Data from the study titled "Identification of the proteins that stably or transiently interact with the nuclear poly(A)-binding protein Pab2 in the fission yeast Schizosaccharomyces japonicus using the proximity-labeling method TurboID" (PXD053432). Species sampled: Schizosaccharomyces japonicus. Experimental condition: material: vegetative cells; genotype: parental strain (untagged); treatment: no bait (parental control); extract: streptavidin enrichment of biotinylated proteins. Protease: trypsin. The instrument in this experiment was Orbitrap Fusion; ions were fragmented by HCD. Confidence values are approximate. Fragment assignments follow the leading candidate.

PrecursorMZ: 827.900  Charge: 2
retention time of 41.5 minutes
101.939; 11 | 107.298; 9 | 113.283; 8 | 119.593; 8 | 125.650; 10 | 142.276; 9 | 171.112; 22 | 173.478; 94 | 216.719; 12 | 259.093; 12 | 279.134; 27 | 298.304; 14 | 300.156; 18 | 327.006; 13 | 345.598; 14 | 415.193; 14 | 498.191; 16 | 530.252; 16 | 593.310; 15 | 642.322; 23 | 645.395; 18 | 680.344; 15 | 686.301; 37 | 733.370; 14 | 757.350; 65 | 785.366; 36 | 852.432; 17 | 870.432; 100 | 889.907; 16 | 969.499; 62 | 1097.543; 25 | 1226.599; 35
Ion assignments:
y4 415.193
y6 642.322
y7 757.350
y8 870.432
y9 969.499
y11 1226.599
b2 171.112
b3 300.156
b6 686.301
b7 785.366
EE internal 259.093
Leading candidate: VAEEEQVLDNLHSAT
Assignment confidence: high
Other candidates: none
Formula: C69H111N19O28 | Theoretical neutral mass: 1653.7846 Da | Cleavages seen: 8 of 14 | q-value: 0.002 | Protein match: Reticulon-like protein (rtn1, B6JZ25) | Organism: Schizosaccharomyces japonicus | Measured neutral mass: 1653.785 Da | Termini: one end was not made by the enzyme